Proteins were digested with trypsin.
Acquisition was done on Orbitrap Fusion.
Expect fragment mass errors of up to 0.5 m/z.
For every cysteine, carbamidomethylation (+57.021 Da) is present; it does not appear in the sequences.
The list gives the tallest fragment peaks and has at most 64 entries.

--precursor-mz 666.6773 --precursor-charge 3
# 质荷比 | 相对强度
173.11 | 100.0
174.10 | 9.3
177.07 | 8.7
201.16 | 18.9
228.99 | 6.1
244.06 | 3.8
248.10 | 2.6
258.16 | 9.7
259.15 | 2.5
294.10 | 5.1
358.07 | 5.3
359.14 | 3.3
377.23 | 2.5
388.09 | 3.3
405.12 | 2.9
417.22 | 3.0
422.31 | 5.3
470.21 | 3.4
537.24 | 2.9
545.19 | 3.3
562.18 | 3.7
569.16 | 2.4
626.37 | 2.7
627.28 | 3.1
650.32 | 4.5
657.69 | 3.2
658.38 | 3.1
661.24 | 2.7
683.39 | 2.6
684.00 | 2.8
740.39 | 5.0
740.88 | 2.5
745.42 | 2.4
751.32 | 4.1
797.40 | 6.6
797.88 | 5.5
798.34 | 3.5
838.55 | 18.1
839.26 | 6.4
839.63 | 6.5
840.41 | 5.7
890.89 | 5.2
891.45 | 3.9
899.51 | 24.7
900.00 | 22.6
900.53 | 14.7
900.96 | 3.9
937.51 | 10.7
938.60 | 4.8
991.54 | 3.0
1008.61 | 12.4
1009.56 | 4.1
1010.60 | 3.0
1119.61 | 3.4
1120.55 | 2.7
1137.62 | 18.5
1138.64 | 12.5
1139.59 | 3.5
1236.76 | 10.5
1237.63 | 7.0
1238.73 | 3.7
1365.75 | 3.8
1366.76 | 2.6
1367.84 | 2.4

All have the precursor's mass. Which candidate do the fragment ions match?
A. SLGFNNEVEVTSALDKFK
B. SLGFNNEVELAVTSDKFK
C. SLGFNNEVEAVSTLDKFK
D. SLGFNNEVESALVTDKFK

Candidate C: SLGFNNEVEAVSTLDKFK. b and y ions with a match: 16 for A, 15 for B, 19 for C and 15 for D.

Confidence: 99%
Peak identities: {"173.11": "a2", "201.16": "b2", "258.16": "b3", "377.23": "a4", "422.31": "y3", "537.24": "y4", "650.32": "y5", "683.39": "y12^2+", "740.39": "y13^2+", "745.42": "b7-17", "797.40": "y14^2+", "838.55": "y7", "899.51": "y16^2+", "937.51": "y8", "938.60": "y8 isotope", "991.54": "y9-17", "1008.61": "y9", "1009.56": "y9 isotope", "1119.61": "y10-18", "1120.55": "y10-18 isotope", "1137.62": "y10", "1138.64": "y10 isotope", "1236.76": "y11", "1237.63": "y11 isotope", "1365.75": "y12", "1366.76": "y12 isotope"}